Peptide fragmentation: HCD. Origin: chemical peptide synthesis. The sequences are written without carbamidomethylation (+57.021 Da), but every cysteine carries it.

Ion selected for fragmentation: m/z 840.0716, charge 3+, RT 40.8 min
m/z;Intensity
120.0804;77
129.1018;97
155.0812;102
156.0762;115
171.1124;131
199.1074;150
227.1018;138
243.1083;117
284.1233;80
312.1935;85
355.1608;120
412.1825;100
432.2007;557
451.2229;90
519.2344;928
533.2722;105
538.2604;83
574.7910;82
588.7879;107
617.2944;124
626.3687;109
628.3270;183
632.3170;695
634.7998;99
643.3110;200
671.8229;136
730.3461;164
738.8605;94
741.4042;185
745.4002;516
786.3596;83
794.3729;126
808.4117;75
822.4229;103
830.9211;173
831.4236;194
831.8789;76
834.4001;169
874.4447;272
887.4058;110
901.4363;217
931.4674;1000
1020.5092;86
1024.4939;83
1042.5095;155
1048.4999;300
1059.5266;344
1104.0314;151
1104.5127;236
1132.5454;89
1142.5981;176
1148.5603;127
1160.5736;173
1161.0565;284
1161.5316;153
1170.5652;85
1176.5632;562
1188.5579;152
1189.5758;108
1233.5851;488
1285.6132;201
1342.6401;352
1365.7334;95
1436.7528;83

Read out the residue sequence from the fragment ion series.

Taking the precursor at m/z 840.0716 with its charge of 3+, we get a neutral mass of 2517.193 Da.

The y series goes from the C-terminus, and its starting value is water plus a proton (19.018):
y(n) 432.2007: +413.1829 = a gap of unknown composition
y(n) 519.2344: +87.0337 = S
y(n) 632.3170: +113.0826 = L/I
y(n) 745.4002: +113.0832 = L/I
y(n) 874.4447: +129.0445 = E
y(n) 931.4674: +57.0227 = G
y(n) 1059.5266: +128.0592 = Q
y(n) 1188.5579: +129.0313 = E
y(n) 1285.6132: +97.0553 = P
y(n) 1342.6401: +57.0269 = G
Step from the last y ion to MH+: 1175.56 = a gap of unknown composition

In the b series, reading runs from the N-terminus and begins at a proton (1.007):
b2 199.1074: +198.1001 = possibly P + T (order not shown)
b3 312.1935: +113.0861 = L/I
b5 628.3270: +316.1335 = possibly C(+57.02) + R (order not shown)
b6 741.4042: +113.0772 = L/I
b7 901.4363: +160.0321 = C(+57.02)
b8 1048.4999: +147.0636 = F
b9 1176.5632: +128.0633 = Q
b10 1233.5851: +57.0219 = G

The steps fix <198.1001>L<316.1335>LCFQGPEQGELLS<413.1829>, where a mass stands for residues that they leave open. Any L could be I.

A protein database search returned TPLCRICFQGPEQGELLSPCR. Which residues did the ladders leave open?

TP weighs 198.100, for the gap of 198.1001.
C[+57.0215]R weighs 316.132, for the gap of 316.1335.
PC[+57.0215]R weighs 413.185, for the gap of 413.1829.
Total: 2517.193 Da calculated, 2517.193 Da from the precursor.

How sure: almost certain
Fragment ions: 120.0804: imm F, 155.0812: internal GP, 171.1124: a2, 199.1074: b2, 227.1018: internal PE, 284.1233: internal GPE, 312.1935: b3, 355.1608: internal PEQ, 412.1825: internal QGPE, 432.2007: y3, 451.2229: b7(2+), 519.2344: y4, 588.7879: b9(2+), 617.2944: b10(2+), 628.3270: b5, 632.3170: y5, 634.7998: y11-NH3(2+), 643.3110: y11(2+), 671.8229: y12(2+), 730.3461: b12(2+), 741.4042: b6, 745.4002: y6, 794.3729: b13(2+), 834.4001: parent-NH3(3+), 874.4447: y7, 887.4058: b15(2+), 901.4363: b7, 931.4674: y8, 1020.5092: a8, 1042.5095: y9-NH3, 1048.4999: b8, 1059.5266: y9, 1170.5652: y10-H2O, 1176.5632: b9, 1188.5579: y10, 1233.5851: b10, 1285.6132: y11, 1342.6401: y12